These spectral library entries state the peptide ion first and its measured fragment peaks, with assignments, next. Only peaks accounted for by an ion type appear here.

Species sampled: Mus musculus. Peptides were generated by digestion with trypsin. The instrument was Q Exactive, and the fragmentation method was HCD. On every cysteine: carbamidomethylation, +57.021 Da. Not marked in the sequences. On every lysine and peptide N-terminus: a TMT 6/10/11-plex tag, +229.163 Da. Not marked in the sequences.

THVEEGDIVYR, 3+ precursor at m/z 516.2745
102.055	8	immonium E
110.071	15	immonium H
136.076	9	immonium Y
158.092	8	y1-NH3
175.119	24	y1
201.123	10	int. VE-CO
229.119	6	int. VE
230.170	31	whole tag
234.642	20	b2++
284.176	7	b3++
286.140	4	int. GDI
303.223	5	a1
321.155	11	y2-NH3
331.218	35	b1
338.182	8	y2
348.697	12	b4++
437.251	12	y3
440.282	20	a2
450.266	12	b2-H2O
468.277	100	b2
499.244	5	b7++
539.348	5	a3
550.335	29	y4
567.346	9	b3
665.360	5	y5
722.383	15	y6
833.414	4	y7-H2O
851.425	12	y7
962.461	3	y8-H2O
980.469	8	y8
How sure: 99%

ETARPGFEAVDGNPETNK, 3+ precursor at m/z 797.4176
120.081	11	immonium F
199.108	11	int. PE-CO
227.103	13	int. PE
230.171	100	whole tag
328.151	6	int. PET
331.218	3	a1
344.203	7	b4++
359.213	14	b1
376.276	42	y1
409.235	9	y5++
431.193	7	int. PGFE
460.260	5	b2
473.292	7	y2-NH3
486.261	9	b7-NH3++
490.319	25	y2
531.299	6	b3
550.785	3	b8-NH3++
559.296	22	b8++
591.367	53	y3
594.815	14	b9++
644.350	10	b10++
670.374	21	b4-NH3
687.396	7	b4
701.862	69	b11++
720.409	13	y4
730.376	8	b12++
730.873	13	b12++ isotope
766.440	51	b5-H2O
778.882	7	b13-NH3++
787.396	17	b13++
787.894	21	b13++ isotope
791.415	5	prec-H2O+++
817.463	43	y5
824.448	8	b6-NH3
971.510	5	b7-NH3
1402.713	9	b11
1573.781	6	b13
How sure: 98%

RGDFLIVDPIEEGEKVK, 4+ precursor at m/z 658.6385
120.081	16	immonium F
183.149	32	int. PI-CO
211.144	9	int. PI
230.170	70	whole tag
279.663	100	b3++
340.186	8	int. PIE
353.197	24	b4++
376.276	51	y1
409.740	54	b5++
416.804	15	y3++
466.281	43	b6++
475.344	11	y2
509.837	29	y5++
515.816	13	b7++
541.293	8	b3-NH3
558.320	13	b3
573.329	57	b8++
629.874	16	y7-H2O++
638.879	47	y7++
688.363	10	b4-NH3
695.420	15	y8++
705.388	13	b4
743.946	63	y9++
790.478	10	a5
818.472	33	b5
903.560	12	a6
931.556	19	b6
1145.649	13	b8
How sure: 99%